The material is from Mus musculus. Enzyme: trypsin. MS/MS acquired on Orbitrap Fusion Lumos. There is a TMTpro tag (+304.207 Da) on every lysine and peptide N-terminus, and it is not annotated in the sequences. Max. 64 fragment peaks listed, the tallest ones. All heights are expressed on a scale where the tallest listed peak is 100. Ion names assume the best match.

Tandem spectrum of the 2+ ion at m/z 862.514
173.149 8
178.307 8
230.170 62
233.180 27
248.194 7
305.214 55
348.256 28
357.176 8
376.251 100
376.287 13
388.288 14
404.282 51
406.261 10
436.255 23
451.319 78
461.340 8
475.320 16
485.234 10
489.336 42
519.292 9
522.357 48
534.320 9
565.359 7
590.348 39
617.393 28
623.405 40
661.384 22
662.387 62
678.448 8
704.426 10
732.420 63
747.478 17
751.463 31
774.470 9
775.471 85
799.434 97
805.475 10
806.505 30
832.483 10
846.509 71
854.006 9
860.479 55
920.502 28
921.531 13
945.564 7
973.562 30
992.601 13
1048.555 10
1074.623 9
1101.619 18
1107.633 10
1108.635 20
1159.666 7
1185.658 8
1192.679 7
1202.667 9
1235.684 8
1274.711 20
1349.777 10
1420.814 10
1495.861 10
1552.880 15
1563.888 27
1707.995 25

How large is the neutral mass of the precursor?
The neutral mass is 1723.013 Da, from (m/z − 1.00728) × 2.

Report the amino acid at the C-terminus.
Residue: lysine (K).

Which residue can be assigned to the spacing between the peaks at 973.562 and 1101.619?
With a residue mass of 128.059, glutamine (Q) matches the gap of 128.057.

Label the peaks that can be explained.
451.319 (y1 +K), 522.357 (y2 +A), 623.405 (y3 +T), 751.463 (y4 +Q), 992.601 (y6 +QI), 1107.633 (y7 +D), 1235.684 (y8 +Q), 376.251 (b1 +A), 489.336 (b2 +L), 617.393 (b3 +Q), 732.420 (b4 +D), 860.479 (b5 +Q), 973.562 (b6 +I), 1101.619 (b7 +Q), 1202.667 (b8 +T), 348.256 (a1), 461.340 (a2), 704.426 (a4), 832.483 (a5), 945.564 (a6), 854.006 (prec-NH3++), 357.176 (internal-LQD), 485.234 (internal-LQDQ), 305.214 (tag ion)

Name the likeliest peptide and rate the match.
- ALQDQIQTAK - 0.99

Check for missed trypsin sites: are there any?
None.

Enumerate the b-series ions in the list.
b1, b2, b3, b4, b5, b6, b7 and b8.